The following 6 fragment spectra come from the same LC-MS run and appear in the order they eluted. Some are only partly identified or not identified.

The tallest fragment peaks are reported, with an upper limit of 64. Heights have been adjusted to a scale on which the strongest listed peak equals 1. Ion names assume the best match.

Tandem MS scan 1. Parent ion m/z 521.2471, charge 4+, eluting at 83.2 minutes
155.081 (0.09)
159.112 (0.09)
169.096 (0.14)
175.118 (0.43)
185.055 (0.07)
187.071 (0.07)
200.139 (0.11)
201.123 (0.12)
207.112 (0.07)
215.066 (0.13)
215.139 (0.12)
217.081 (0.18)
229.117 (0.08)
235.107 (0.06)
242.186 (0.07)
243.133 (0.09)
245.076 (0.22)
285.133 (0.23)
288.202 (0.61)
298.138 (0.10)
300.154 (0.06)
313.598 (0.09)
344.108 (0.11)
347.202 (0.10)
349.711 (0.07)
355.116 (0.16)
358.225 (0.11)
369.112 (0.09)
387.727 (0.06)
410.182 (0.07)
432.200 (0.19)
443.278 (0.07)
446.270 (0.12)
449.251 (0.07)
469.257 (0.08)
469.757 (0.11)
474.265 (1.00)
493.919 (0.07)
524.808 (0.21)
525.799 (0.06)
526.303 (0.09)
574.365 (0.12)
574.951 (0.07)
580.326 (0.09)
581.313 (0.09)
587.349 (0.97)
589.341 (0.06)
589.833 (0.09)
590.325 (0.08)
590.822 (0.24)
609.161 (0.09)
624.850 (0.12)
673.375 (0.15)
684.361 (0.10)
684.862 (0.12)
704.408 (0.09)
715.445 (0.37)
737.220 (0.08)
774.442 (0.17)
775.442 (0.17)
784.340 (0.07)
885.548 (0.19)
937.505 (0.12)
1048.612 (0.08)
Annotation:
175.118	y(1)
347.202	y(3)
387.727	y(7)^2
446.270	y(4)
469.257	y(8)^2
469.757	y(8)^2+i
525.799	y(9)^2
526.303	y(9)^2+i
574.365	y(5)
581.313	y(10)-H2O^2
590.325	y(10)^2
590.822	y(10)^2+i
774.442	y(7)
775.442	y(7)+i
937.505	y(8)
Potential peptides: {"FGFPEGS(ph)VELYAEKVATR picked at isotope +2": "high, 90%"}
Formula: C92H139N22O31P
Intensity explained: 21%
From protein: Small ribosomal subunit protein uS3 (RPS3, P23396)

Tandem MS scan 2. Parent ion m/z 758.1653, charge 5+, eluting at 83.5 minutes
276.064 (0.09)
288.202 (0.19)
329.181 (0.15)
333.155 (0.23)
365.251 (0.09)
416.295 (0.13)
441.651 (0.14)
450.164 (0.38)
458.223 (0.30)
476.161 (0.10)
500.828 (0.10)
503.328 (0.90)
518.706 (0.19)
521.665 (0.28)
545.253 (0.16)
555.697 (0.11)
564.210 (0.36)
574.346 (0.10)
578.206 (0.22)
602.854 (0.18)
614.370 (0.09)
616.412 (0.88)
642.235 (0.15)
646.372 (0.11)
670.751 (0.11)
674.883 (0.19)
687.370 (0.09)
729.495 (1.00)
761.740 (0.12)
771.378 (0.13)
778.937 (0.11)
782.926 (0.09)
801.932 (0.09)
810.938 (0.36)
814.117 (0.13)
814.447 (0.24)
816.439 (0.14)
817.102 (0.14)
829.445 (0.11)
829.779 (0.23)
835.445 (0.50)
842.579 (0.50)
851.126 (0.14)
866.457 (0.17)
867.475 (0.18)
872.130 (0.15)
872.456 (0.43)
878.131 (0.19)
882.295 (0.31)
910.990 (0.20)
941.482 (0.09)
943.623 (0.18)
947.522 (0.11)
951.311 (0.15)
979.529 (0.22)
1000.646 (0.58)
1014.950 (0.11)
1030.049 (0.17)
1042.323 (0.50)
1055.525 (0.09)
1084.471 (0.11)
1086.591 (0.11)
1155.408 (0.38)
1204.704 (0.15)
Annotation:
276.064	DC(cam) internal
288.202	y(2)
329.181	b(3)
333.155	QGF internal
365.251	y(6)^2
416.295	y(3)
441.651	b(7)^2
458.223	b(4)
500.828	y(9)^2
503.328	y(4)
521.665	b(8)^2
545.253	b(5)
574.346	y(10)^2
578.206	b(9)^2
602.854	y(11)^2
614.370	y(12)-CH4SO^2
616.412	y(5)
642.235	b(10)^2
646.372	y(12)^2
670.751	b(11)^2
674.883	y(13)^2
729.495	y(6)
778.937	y(17)-CH4SO^2
801.932	y(17)-H2O^2
810.938	y(17)^2
816.439	y(24)^3
835.445	y(25)^3
842.579	y(7)
867.475	y(18)^2
878.131	y(26)^3
882.295	b(7)
910.990	y(19)^2
943.623	y(8)
947.522	y(20)-CH4SO^2
979.529	y(20)^2
1000.646	y(9)
1030.049	y(21)^2
1042.323	b(8)
1086.591	y(22)^2
1155.408	b(9)
1204.704	y(11)
Potential peptides: {"KEAESC(cys)DC(cam)LQGFQLTHSLGGGTGSGM(ox)GTLLISKIR": "low, 45%", "KEAESC(cys)DC(cam)LQGFQLTHSLGGGTGSGM(ox)GTLLLSKIR": "low, 45%"}
These differ only by I and L, which have the same mass.

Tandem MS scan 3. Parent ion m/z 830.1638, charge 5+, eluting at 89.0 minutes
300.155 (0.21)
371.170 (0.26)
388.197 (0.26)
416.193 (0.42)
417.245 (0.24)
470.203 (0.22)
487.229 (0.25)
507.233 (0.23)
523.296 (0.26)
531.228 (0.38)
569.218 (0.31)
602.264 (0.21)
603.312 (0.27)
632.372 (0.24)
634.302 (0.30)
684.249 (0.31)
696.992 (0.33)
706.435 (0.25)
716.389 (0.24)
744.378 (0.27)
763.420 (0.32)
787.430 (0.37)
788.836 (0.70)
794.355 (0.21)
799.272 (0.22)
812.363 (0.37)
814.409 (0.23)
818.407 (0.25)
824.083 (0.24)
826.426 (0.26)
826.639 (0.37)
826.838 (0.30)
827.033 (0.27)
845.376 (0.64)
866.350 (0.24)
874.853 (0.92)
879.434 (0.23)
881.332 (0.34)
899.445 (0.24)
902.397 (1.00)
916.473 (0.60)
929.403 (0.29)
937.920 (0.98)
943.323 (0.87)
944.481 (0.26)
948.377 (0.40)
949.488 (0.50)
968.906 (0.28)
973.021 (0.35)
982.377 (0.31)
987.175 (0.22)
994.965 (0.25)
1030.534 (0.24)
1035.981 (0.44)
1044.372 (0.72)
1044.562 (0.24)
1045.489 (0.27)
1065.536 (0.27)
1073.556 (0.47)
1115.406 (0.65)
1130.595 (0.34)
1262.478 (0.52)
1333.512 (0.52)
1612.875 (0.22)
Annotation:
416.193	FPNG internal
487.229	PNGFA internal
569.218	y(4)
634.302	PNGFAF internal
684.249	y(5)
696.992	b(19)^3
788.836	b(14)^2
799.272	y(6)
845.376	b(15)^2
874.853	y(16)^2
902.397	b(16)^2
929.403	b(17)-NH3^2
937.920	b(17)^2
943.323	y(8)
948.377	y(17)^2
1035.981	b(19)-H2O^2
1044.372	y(9)
1115.406	y(10)
1262.478	y(11)
1333.512	y(12)
Potential peptides: {"DGIC(cam)KQTFTGHESDINAITYFPNGFAFATGSDDATC(cys)R": "very low, 35%"}

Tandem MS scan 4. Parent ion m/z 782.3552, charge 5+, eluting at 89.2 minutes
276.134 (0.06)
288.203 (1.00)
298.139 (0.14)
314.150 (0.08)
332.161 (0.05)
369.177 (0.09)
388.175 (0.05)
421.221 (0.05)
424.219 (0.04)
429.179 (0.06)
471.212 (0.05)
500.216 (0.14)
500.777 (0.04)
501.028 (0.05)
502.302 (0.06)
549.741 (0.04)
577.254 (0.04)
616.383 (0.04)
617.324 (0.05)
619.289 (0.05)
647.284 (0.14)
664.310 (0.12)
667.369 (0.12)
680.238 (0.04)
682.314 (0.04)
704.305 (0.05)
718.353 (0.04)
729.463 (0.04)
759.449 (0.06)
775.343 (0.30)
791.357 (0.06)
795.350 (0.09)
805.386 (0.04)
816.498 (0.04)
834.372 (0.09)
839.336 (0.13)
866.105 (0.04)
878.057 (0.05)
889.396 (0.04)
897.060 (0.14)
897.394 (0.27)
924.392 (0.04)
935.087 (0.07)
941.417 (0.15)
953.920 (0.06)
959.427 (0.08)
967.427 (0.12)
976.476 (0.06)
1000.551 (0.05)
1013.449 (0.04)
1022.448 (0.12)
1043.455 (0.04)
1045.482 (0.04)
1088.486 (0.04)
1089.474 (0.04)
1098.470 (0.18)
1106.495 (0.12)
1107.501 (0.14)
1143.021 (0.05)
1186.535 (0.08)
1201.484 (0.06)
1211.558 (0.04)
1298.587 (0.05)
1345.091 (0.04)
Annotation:
276.134	FQ internal
288.203	y(2)
298.139	b(3)
314.150	PSF-H2O internal
332.161	PSF internal
369.177	b(4)
429.179	PEAM internal
500.216	b(5)
502.302	y(4)
549.741	y(8)^2
617.324	y(5)
619.289	a(6)
647.284	b(6)
704.305	PEAMFQ internal
775.343	b(7)
791.357	y(20)^3
834.372	y(21)^3
839.336	y(6)
878.057	y(22)^3
889.396	y(14)^2
897.060	y(23)^3
897.394	y(23)^3+i
941.417	b(9)-H2O
953.920	y(15)^2
959.427	b(9)
967.427	y(7)
1013.449	y(16)-H2O^2
1022.448	y(16)^2
1088.486	b(10)-H2O
1089.474	b(10)-NH3
1098.470	y(8)
1106.495	b(10)
1107.501	y(18)^2
1143.021	y(19)^2
1186.535	y(20)^2
1211.558	y(9)
1298.587	y(10)
1345.091	y(23)^2
Potential peptides: {"APEAMFQPSFLGMESAGIHETTYNSIMKC(cys)DVDIR": "high, 90%"}
Formula: C167H259N43O55S5
Intensity explained: 76%
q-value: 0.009
From protein: Actin (Q9NC39)

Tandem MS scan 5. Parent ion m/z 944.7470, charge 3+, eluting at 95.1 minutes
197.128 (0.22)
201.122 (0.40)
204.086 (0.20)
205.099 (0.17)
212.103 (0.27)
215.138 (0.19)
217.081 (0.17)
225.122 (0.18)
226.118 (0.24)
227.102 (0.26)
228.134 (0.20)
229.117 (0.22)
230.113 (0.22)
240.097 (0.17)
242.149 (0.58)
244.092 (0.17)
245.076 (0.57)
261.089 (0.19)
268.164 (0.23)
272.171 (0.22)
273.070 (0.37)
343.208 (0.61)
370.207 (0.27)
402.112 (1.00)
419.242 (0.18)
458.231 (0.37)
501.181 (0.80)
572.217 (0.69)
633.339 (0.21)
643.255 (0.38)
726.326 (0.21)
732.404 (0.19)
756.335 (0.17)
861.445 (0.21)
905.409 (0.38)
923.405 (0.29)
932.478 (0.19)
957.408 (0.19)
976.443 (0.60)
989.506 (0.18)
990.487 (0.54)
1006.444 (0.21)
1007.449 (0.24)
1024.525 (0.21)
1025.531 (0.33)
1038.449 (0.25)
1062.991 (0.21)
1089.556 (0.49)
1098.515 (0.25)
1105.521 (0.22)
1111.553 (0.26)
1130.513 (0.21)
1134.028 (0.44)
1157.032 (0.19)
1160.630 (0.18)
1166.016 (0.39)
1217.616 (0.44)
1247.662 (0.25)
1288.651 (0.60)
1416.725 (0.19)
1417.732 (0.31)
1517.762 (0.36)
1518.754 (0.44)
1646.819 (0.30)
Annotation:
272.171	y(2)
343.208	y(3)
458.231	y(4)
905.409	y(9)
976.443	y(10)
Potential peptides: {"DDEVAALVIDNGS(ph)GMC(cam)KAGFAGDDAPR picked at isotope +1": "low, 50%", "DDEVAALVIDN(deam)GS(ph)GMC(cam)KAGFAGDDAPR": "very low, 5%"}
Either deamidation, or the instrument picked a heavier isotope.

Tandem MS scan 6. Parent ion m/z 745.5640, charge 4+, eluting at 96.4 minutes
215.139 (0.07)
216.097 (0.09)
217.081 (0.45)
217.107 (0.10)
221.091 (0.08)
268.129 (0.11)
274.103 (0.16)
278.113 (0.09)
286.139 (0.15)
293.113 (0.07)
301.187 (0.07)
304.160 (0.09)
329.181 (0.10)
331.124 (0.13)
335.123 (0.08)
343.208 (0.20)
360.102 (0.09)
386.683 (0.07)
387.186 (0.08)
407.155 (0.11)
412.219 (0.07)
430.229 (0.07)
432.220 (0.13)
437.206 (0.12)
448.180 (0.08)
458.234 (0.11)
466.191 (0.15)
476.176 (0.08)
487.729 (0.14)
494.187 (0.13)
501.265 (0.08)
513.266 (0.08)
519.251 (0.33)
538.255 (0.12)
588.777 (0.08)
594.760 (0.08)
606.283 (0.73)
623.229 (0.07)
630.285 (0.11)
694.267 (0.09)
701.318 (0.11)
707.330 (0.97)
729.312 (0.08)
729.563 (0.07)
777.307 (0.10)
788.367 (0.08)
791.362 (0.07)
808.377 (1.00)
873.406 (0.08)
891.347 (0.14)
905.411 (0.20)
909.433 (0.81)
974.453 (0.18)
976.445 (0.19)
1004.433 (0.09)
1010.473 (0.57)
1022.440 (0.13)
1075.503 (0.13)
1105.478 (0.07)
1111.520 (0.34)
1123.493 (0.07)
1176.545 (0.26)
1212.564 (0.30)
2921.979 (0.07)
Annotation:
343.208	y(3)
458.234	y(4)
630.285	y(6)
701.318	y(7)
729.312	prec-CH4SO^4
729.563	prec-CH4SO^4+i
905.411	y(9)
976.445	y(10)
Potential peptides: {"MDDEVAALVIDNGS(ph)GM(ox)C(cam)KAGFAGDDAPR picked at isotope +1": "low, 55%"}

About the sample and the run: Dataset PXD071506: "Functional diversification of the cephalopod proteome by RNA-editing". The study's record names Homo sapiens and Doryteuthis pealeii. Digestion was done with trypsin. Acquisition details: instrument Orbitrap Exploris 480, fragmentation HCD.